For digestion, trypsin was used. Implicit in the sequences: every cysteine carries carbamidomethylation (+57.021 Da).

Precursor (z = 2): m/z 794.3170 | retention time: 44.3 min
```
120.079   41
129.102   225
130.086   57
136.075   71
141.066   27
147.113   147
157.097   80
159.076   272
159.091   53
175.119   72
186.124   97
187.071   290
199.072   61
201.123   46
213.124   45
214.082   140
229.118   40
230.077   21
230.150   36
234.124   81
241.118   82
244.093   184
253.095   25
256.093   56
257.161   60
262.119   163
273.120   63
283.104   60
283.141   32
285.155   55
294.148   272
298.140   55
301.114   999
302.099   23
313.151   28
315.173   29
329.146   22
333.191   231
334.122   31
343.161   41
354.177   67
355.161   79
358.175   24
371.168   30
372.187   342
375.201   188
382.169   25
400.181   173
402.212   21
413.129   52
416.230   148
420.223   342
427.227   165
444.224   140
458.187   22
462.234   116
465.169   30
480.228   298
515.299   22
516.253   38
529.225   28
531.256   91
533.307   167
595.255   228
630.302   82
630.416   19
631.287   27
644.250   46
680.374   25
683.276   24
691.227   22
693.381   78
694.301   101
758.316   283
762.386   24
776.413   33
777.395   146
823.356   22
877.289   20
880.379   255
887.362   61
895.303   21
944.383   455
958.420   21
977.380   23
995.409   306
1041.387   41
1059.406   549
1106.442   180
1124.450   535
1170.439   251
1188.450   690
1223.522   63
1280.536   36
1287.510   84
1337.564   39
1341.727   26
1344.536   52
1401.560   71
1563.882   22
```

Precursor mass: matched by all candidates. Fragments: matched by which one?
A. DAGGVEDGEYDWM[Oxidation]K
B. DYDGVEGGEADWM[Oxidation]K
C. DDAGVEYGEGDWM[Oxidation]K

Answer A: DAGGVEDGEYDWM[Oxidation]K. Matched b and y fragment ions: 18 for A, 4 for B and 6 for C.

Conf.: near certain, 99%
Peak identities: 129.102 (y1-H2O), 130.086 (y1-NH3), 136.075 (imm Y), 147.113 (y1), 157.097 (int GV), 159.076 (a2), 159.091 (imm W), 187.071 (b2), 201.123 (int VE-CO), 229.118 (int VE), 230.150 (y2-CH4SO), 244.093 (b3), 273.120 (a4), 283.104 (b4-H2O), 285.155 (int AGGV), 294.148 (y2), 301.114 (b4), 302.099 (int EDG), 334.122 (int WM[Oxidation]), 343.161 (int GGVE), 372.187 (a5), 382.169 (b5-H2O), 400.181 (b5), 416.230 (y3-CH4SO), 480.228 (y3), 529.225 (b6), 531.256 (y4-CH4SO), 595.255 (y4), 644.250 (b7), 758.316 (y5), 823.356 (y6-CH4SO), 880.379 (y7-CH4SO), 887.362 (y6), 944.383 (y7), 995.409 (y8-CH4SO), 1041.387 (y8-H2O), 1059.406 (y8), 1124.450 (y9-CH4SO), 1170.439 (y9-H2O), 1188.450 (y9), 1223.522 (y10-CH4SO), 1280.536 (y11-CH4SO), 1287.510 (y10), 1337.564 (y12-CH4SO), 1344.536 (y11), 1401.560 (y12)